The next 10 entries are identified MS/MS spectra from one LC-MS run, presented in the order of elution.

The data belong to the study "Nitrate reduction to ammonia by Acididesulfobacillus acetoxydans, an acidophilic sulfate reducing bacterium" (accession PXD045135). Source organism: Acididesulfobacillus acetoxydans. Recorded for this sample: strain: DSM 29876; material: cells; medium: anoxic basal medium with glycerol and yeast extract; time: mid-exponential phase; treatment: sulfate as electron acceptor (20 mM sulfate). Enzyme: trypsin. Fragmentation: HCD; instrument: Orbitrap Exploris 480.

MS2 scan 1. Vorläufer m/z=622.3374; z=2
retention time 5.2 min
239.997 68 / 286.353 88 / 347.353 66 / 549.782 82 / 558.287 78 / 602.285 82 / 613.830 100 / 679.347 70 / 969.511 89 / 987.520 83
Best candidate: KQEKKPDNEK
Probability: 0.90
Chemical formula: C52H90N16O19
Monoisotopic mass: 1242.6568 Da
Precursor error: +2.8 ppm
From protein: Archaeal/vacuolar-type H+-ATPase subunit H (DEACI_0853, A0A8S0W506)
Location: 160-169
Organism: Acididesulfobacillus acetoxydans
Precursor neutral mass: 1242.660 Da
Stretches of unproven order: E3-K5, P6-K10
Matched peaks:
| m/z | ion |
|---|---|
| 613.83 | prec-NH3^2 |
| 969.51 | y8-H2O |
| 987.52 | y8 |
| 549.78 | y9-NH3^2 |
| 602.29 | y5 |
| 558.29 | y9^2 |

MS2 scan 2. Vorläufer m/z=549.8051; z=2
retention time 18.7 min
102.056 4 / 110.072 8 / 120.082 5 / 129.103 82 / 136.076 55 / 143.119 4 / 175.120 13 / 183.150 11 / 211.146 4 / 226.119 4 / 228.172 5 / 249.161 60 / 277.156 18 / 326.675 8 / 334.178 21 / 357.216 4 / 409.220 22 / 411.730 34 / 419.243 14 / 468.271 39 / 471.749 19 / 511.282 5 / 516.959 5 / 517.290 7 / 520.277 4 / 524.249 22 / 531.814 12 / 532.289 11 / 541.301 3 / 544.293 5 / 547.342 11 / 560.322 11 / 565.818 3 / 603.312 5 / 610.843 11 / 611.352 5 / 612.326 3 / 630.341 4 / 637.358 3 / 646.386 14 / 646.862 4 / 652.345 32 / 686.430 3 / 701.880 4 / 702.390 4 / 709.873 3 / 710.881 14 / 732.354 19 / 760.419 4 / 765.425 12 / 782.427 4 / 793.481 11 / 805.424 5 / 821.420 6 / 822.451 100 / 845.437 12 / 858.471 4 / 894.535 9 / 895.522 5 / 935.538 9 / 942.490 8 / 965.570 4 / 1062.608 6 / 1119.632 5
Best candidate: YLGLKDYAR
Probability: 0.99
Chemical formula: C51H79N13O14
Monoisotopic mass: 1097.5869 Da
Precursor error: +7.9 ppm
From protein: Glycosyl transferase group 1 (DEACI_0552, A0A8S0X3S5)
Location: 215-223
Organism: Acididesulfobacillus acetoxydans
Precursor neutral mass: 1097.596 Da
Stretches of unproven order: Y7-A8
Matched peaks:
| m/z | ion |
|---|---|
| 822.45 | y7 |
| 249.16 | a2 |
| 136.08 | imm Y |
| 468.27 | y8^2 |
| 411.73 | y7^2 |
| 652.35 | y5 |
| 409.22 | y3 |
| 524.25 | y4 |
| 334.18 | b3 |
| 277.16 | b2 |
| 175.12 | y1 |
| 765.43 | y6 |
| 935.54 | y8 |
| 326.68 | y5^2 |
| 805.42 | y7-NH3 |
| 520.28 | int LKDY |
Probable co-eluting peptide: VKEATGPATFVKPFR/3 at m/z 549.98, with b2 228.17, b3 357.22, y3 419.24, y6 793.48, y9 1062.61, y10 1119.63

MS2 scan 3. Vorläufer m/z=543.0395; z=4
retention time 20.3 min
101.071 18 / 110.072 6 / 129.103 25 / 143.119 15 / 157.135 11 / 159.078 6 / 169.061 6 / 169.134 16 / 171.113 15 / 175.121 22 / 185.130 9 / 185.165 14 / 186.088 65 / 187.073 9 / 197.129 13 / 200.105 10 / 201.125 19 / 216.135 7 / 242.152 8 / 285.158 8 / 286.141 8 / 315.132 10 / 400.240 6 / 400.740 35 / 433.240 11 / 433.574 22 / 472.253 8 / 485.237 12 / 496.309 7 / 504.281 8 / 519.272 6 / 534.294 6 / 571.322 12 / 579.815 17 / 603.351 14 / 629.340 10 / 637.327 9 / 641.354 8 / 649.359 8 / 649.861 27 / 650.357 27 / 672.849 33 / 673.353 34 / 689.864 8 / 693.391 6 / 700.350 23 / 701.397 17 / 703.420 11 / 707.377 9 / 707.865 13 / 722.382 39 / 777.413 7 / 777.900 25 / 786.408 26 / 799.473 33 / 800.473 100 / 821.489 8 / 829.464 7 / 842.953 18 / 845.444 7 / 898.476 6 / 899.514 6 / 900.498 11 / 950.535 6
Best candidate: VADAQIQVADAHEKGFWKR
Probability: 0.99
Chemical formula: C97H149N29O28
Monoisotopic mass: 2168.1127 Da
Precursor error: +7.5 ppm
From protein: Small acid-soluble spore protein, alpha/beta-type, conserved site (DEACI_0550, A0A8S0W237)
Location: 642-660
Organism: Acididesulfobacillus acetoxydans
Precursor neutral mass: 2168.129 Da
Stretches of unproven order: V1-A2, A4-Q5, A11-H12, G15-K18
Matched peaks:
| m/z | ion |
|---|---|
| 722.38 | y12^2 |
| 673.35 | y11^2 13C |
| 672.85 | y11^2 |
| 786.41 | y13^2 |
| 777.90 | y13-NH3^2 |
| 175.12 | y1 |
| 842.95 | y14^2 |
| 101.07 | imm Q |
| 579.82 | y9^2 |
| 143.12 | a2 |
| 171.11 | b2 |
| 485.24 | b5 |
| 315.13 | int DAQ |
| 637.33 | y10^2 |
| 821.49 | y6 |
| 286.14 | b3 |
| 777.41 | y13-H2O^2 |
| 519.27 | int KGFW |
| 110.07 | imm H |
| 898.48 | y15-NH3^2 |
| 693.39 | y5 |
| 950.54 | y7 |
Probable co-eluting peptide: ANVPVVTLDR/2 at m/z 542.31, with b2 186.09, b3 285.16, y4 504.28, y5 603.35, y7 799.47

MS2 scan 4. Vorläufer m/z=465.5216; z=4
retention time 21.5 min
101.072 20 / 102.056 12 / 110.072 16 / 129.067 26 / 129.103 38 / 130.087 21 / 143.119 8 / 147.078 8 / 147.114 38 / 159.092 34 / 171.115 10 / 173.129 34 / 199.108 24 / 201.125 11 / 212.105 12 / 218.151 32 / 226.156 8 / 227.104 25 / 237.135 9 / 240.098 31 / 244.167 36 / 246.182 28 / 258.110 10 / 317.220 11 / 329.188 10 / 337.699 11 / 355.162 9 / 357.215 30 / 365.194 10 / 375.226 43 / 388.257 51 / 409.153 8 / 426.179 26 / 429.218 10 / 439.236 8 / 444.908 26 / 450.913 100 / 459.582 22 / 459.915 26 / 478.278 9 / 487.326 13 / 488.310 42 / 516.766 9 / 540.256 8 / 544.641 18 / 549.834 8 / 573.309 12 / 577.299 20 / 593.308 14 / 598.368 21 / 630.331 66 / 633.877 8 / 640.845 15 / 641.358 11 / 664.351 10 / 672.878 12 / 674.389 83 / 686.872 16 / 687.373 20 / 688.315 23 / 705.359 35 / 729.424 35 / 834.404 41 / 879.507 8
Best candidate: GAVHLDAPVRENLVAVAK
Probability: 0.99
Chemical formula: C82H139N25O24
Monoisotopic mass: 1858.0425 Da
Precursor error: +8.0 ppm
From protein: Fructose-1,6-bisphosphatase (DEACI_0376, A0A8S0W6D3)
Location: 131-148
Organism: Acididesulfobacillus acetoxydans
Precursor neutral mass: 1858.057 Da
Stretches of unproven order: G1-A2, V3-H4, V9-E11
Matched peaks:
| m/z | ion |
|---|---|
| 630.33 | b12^2 |
| 388.26 | y4 |
| 129.10 | y1-H2O |
| 147.11 | y1 |
| 244.17 | y5^2 |
| 218.15 | y2 |
| 129.07 | b2 |
| 130.09 | y1-NH3 |
| 598.37 | y11^2 |
| 101.07 | a2 |
| 687.37 | b13^2 13C |
| 110.07 | imm H |
| 686.87 | b13^2 |
| 593.31 | b6 |
| 487.33 | y5 |
| 573.31 | b11^2 |
| 102.06 | imm E |
| 317.22 | y3 |
| 201.13 | y2-NH3 |
| 365.19 | b4 |
| 664.35 | b7 |
| 478.28 | b5 |
| 633.88 | y12^2 |
| 549.83 | y10^2 |

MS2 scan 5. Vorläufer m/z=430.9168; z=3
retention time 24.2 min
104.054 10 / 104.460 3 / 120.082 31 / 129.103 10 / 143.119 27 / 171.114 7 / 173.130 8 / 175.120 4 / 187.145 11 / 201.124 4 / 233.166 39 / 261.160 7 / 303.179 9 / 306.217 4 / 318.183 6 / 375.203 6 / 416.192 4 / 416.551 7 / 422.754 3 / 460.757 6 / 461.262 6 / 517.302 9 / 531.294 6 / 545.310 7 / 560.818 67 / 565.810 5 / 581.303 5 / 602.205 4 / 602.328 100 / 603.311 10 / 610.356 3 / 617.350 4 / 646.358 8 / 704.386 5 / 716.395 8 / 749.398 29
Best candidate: AVSLAQYLNRR
Probability: 0.99
Chemical formula: C56H95N19O16
Monoisotopic mass: 1289.7204 Da
Precursor error: +6.3 ppm
From protein: Dipeptide epimerase (DEACI_1991, A0A8S0XYP6)
Location: 119-129
Organism: Acididesulfobacillus acetoxydans
Precursor neutral mass: 1289.729 Da
Stretches of unproven order: A5-R10
Matched peaks:
| m/z | ion |
|---|---|
| 560.82 | y9^2 |
| 143.12 | a2 |
| 517.30 | y8^2 |
| 171.11 | b2 |
| 461.26 | y7^2 13C |
| 460.76 | y7^2 |
| 704.39 | y5-NH3 |
| 175.12 | y1 |
| 610.36 | y10^2 |
Probable co-eluting peptide: LFGIEGRA/2 at m/z 431.74, with b2 261.16, y3 303.18, b3 318.18, y5 545.31, y6 602.33, y7 749.40

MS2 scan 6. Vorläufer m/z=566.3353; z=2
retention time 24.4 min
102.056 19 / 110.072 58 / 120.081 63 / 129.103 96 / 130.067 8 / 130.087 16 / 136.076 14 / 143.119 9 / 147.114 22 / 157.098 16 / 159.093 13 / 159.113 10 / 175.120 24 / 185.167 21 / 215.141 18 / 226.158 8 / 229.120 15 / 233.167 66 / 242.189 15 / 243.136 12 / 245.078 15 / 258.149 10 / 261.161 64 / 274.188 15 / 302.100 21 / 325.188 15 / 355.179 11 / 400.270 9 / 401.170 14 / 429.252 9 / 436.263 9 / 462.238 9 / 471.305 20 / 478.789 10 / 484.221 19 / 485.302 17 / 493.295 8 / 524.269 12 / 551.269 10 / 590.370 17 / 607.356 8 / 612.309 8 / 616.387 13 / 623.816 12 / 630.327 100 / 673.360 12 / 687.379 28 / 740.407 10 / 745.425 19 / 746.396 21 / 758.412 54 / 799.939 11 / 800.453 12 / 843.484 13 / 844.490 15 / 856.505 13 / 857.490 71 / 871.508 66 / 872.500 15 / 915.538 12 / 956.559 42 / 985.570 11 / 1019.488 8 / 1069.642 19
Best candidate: FLIKPAWEK
Probability: 0.99
Chemical formula: C57H86N12O12
Monoisotopic mass: 1130.6488 Da
Precursor error: +6.4 ppm
Precursor neutral mass: 1130.656 Da
Stretches of unproven order: F1-L2, P5-A6
Matched peaks:
| m/z | ion |
|---|---|
| 630.33 | y5 |
| 129.10 | y1-H2O |
| 233.17 | a2 |
| 871.51 | y7 |
| 261.16 | b2 |
| 120.08 | imm F |
| 758.41 | y6 |
| 147.11 | y1 |
| 484.22 | int PAWE |
| 102.06 | imm E |
| 130.09 | y1-NH3 |
| 856.51 | b7 |
| 159.09 | imm W |
| 355.18 | int PAW |
| 985.57 | b8 |
| 740.41 | y6-H2O |
| 258.15 | y2-H2O |
| 462.24 | y3 |
| 436.26 | y7^2 |
| 612.31 | y5-H2O |

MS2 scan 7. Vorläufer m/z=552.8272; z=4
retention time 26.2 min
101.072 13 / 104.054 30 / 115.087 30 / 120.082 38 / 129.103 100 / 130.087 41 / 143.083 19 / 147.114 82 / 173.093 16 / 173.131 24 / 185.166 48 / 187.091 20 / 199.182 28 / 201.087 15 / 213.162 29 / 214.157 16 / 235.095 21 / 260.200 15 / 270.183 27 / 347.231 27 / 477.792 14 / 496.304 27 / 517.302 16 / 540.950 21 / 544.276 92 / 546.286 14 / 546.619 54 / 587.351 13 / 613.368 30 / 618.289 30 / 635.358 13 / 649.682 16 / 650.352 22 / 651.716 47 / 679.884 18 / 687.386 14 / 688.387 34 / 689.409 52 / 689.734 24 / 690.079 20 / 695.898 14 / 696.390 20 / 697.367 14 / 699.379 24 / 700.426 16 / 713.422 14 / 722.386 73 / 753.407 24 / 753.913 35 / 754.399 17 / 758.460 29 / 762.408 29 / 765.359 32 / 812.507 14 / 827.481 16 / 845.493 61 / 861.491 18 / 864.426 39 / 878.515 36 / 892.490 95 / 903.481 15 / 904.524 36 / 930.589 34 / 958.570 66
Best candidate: AALDEAKLNKSLAAAKLDIPR
Probability: 0.90
Chemical formula: C97H170N28O30
Monoisotopic mass: 2207.2638 Da
Precursor error: +7.2 ppm
From protein: RNA polymerase sigma factor 54 interaction domain protein (DEACI_0791, A0A8S0X6T4)
Location: 428-448
Organism: Acididesulfobacillus acetoxydans
Precursor neutral mass: 2207.280 Da
Stretches of unproven order: D4-K7, L8-L12, A15-K16, L17-R21
Matched peaks:
| m/z | ion |
|---|---|
| 689.41 | y19^3 |
| 651.72 | y18^3 |
| 115.09 | a2 |
| 613.37 | y5 |
| 699.38 | b7 |
| 143.08 | b2 |
| 812.51 | y7 |
| 477.79 | y9^2 |

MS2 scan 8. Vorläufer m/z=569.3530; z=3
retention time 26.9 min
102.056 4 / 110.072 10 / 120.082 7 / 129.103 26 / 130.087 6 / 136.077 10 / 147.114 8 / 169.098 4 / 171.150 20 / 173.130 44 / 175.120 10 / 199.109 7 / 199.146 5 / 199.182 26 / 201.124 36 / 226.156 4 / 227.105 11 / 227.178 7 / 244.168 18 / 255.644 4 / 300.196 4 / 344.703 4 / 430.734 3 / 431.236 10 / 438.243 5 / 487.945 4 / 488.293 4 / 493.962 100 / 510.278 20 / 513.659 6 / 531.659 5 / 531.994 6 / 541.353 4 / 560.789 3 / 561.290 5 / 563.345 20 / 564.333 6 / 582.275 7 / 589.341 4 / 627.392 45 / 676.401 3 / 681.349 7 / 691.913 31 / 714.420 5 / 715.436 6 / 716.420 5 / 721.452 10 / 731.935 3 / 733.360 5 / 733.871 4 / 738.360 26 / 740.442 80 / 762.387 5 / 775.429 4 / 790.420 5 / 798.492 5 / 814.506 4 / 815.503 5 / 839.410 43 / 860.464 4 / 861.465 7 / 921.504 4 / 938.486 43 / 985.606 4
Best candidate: LLPEKAETVLARLPR
Probability: 0.90
Chemical formula: C77H136N22O21
Monoisotopic mass: 1705.0250 Da
Precursor error: +7.1 ppm
From protein: 5-(Carboxyamino)imidazole ribonucleotide mutase (DEACI_2546, A0A8S0XC17)
Location: 83-97
Organism: Acididesulfobacillus acetoxydans
Precursor neutral mass: 1705.037 Da
Stretches of unproven order: A6-P14
Matched peaks:
| m/z | ion |
|---|---|
| 493.96 | y13^3 |
| 740.44 | y13^2 |
| 627.39 | y11^2 |
| 691.91 | y12^2 |
| 199.18 | a2 |
| 563.35 | y10^2 |
| 175.12 | y1 |
| 227.18 | b2 |
| 531.99 | y14^3 13C |
| 531.66 | y14^3 |
| 102.06 | imm E |
| 731.94 | y13-NH3^2 |
Probable co-eluting peptide: TVVTGVEMFR/2 at m/z 569.80, with b2 201.12, b3 300.20, y4 582.28, y5 681.35, y7 839.41, y8 938.49

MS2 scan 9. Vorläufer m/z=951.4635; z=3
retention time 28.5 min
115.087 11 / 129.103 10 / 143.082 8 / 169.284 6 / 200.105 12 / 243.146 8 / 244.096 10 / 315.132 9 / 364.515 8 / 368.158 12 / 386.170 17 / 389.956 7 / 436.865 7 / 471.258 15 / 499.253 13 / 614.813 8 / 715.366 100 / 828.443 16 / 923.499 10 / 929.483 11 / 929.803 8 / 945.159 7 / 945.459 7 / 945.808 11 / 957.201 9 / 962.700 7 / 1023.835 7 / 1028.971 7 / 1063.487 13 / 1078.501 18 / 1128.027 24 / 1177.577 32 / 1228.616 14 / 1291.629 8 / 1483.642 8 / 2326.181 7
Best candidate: AAGADIVVVAMHSGEESPSDTIPENEVK
Probability: 0.90
Chemical formula: C120H194N32O46S
Monoisotopic mass: 2851.3546 Da
Precursor error: +4.9 ppm
From protein: Bacterial capsule synthesis protein PGA_cap YfkN (DEACI_0585, A0A8S0WNU7)
Location: 728-755
Organism: Acididesulfobacillus acetoxydans
Precursor neutral mass: 2851.369 Da
Stretches of unproven order: A10-S17, P18-T21, P23-K28
Matched peaks:
| m/z | ion |
|---|---|
| 715.37 | y6 |
| 1177.58 | y22^2 |
| 1128.03 | y21^2 |
| 1078.50 | y20^2 |
| 386.17 | b5 |
| 828.44 | y7 |
| 471.26 | y4-H2O |
| 1228.62 | y11 |
| 499.25 | b6 |
| 368.16 | b5-H2O |
| 200.11 | b3 |
| 115.09 | a2 |
| 244.10 | int EN |
| 129.10 | y1-H2O |
| 315.13 | int AGAD |
| 1291.63 | y24^2 |
| 143.08 | b2 |
| 614.81 | y11^2 |
| 945.46 | prec-H2O^3 |
| 1028.97 | y19^2 |

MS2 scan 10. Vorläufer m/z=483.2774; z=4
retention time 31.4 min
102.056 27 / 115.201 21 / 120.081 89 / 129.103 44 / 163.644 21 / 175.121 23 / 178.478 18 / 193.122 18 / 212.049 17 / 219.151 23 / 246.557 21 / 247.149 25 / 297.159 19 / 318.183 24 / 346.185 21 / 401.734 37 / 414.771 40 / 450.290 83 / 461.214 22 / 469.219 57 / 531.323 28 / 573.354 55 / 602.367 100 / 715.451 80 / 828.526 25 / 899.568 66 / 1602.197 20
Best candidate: QKPTNSEFVALLADKLR
Probability: 0.90
Chemical formula: C86H144N24O26
Monoisotopic mass: 1929.0684 Da
Precursor error: +6.3 ppm
From protein: Stage 0 sporulation protein A homolog (DEACI_1839, A0A8S0XBF9)
Location: 242-258
Organism: Acididesulfobacillus acetoxydans
Precursor neutral mass: 1929.080 Da
Stretches of unproven order: Q1-E7, F8-V9, D14-L16
Matched peaks:
| m/z | ion |
|---|---|
| 602.37 | y5 |
| 120.08 | imm F |
| 450.29 | y8^2 |
| 715.45 | y6 |
| 899.57 | y8 |
| 573.35 | y10^2 |
| 414.77 | y7^2 |
| 531.32 | y4 |
| 102.06 | imm E |
| 828.53 | y7 |
| 318.18 | int FVA |
| 175.12 | y1 |